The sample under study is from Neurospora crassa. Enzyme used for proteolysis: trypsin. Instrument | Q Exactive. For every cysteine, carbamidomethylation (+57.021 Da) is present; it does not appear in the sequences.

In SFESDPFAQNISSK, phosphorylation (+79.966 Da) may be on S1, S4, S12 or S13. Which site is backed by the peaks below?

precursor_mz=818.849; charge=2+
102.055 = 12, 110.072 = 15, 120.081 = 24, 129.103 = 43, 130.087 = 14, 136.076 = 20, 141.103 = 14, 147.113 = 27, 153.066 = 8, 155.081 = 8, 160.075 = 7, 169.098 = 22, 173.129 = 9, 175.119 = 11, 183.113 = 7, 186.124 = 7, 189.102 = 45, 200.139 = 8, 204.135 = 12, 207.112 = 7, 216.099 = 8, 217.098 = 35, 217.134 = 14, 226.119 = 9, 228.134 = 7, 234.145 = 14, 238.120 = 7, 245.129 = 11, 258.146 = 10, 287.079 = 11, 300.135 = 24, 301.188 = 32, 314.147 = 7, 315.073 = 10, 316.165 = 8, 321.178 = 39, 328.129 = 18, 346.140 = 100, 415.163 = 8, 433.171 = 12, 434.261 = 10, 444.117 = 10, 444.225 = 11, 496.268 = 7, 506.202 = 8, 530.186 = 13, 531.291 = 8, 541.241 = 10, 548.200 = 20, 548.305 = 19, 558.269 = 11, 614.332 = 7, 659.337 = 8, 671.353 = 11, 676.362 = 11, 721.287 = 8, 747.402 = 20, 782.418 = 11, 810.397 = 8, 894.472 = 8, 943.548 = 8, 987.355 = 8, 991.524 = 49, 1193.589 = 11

The site is S1, that is, S[Phospho]FESDPFAQNISSK. The modification must be on S1, not on S4, to fit b2 at 315.073, b3 at 444.117 and y11 at 1193.589. For y3 at 321.178, y7 at 747.402 and y9 at 991.524, S1 gives a match and placement on S12 gives none. Agreement with y3 at 321.178, y7 at 747.402 and y9 at 991.524 is found for S1 but not for S13.

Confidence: very strong, 99%
Annotated peaks: immonium E (102.055), immonium F (120.081), y1-H2O (129.103), y1-NH3 (130.087), y1 (147.113), int. NI-CO (200.139), b2-H3PO4 (217.098), int. PF-CO (217.134), int. NI (228.134), y2 (234.145), int. PF (245.129), a2 (287.079), int. AQN (314.147), b2 (315.073), int. PFA (316.165), y3 (321.178), b3-H3PO4 (346.140), b4-H3PO4 (433.171), y4 (434.261), b3 (444.117), int. PFAQ (444.225), y9^2 (496.268), b5-H3PO4 (548.200), y5 (548.305), int. PFAQN (558.269), y6-NH3 (659.337), int. PFAQNI (671.353), y6 (676.362), y7 (747.402), y8 (894.472), y9 (991.524), y11 (1193.589)